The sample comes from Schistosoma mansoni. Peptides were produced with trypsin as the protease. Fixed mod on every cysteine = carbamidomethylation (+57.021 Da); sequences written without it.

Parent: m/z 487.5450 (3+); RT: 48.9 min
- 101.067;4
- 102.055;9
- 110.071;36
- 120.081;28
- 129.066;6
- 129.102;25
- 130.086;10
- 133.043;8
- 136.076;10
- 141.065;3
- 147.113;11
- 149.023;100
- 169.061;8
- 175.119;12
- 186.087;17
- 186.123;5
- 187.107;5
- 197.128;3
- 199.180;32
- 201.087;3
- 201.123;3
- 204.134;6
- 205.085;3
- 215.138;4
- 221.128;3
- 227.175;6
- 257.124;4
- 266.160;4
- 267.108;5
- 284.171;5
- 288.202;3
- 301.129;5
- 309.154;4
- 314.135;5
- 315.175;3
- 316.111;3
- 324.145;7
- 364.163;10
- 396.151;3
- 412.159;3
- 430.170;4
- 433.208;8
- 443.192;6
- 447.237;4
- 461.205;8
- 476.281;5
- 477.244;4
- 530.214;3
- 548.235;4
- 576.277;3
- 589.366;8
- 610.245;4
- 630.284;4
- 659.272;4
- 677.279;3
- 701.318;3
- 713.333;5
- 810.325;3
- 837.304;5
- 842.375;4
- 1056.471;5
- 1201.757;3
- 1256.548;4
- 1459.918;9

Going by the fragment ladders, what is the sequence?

Since the precursor at m/z 487.5450 has charge 3+, its neutral mass is 1459.613 Da.

The y series is read from the C-terminus and starts from water plus a proton (19.018):
y1 147.113: +128.095 = K
y2 204.134: +57.021 = G
y3 364.163: +160.029 = C(+57.02)
y4 477.244: +113.081 = L/I
From the end of the y ladder to the whole peptide (MH+): 983.38 = a gap that this step does not resolve

With a proton (1.007) as the starting point, the b ladder from the N-terminus reads:
b2 324.145: +323.138 = tentatively H + W, order unknown
b3 461.205: +137.060 = H
b4 548.235: +87.030 = S
b5 677.279: +129.044 = E
b6 837.304: +160.025 = C(+57.02)

Given the precursor mass, the b ion at 837.304 and the y ion at 477.244 break bonds that are 147.08 apart: F

Reading, N- to C-terminus: (323.138 Da)HSECFLCGK (unresolved stretches are given as masses). L = Leu or Ile.

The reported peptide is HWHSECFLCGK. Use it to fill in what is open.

HW weighs 323.138, for the gap of 323.138.
The peptide's calculated mass is 1459.613 Da.

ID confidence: very strong
Peak labels: immonium H at 110.071, immonium F at 120.081, y1-H2O at 129.102, y1 at 147.113, y3 at 364.163, y1-NH3 at 130.086, immonium E at 102.055, a3 at 433.208, b3 at 461.205, immonium C(cam) at 133.043, b2 at 324.145, y2 at 204.134, b3-H2O at 443.192, b6 at 837.304, y2-H2O at 186.123, y2-NH3 at 187.107, b5-H2O at 659.272, y4 at 477.244, b4 at 548.235, b5 at 677.279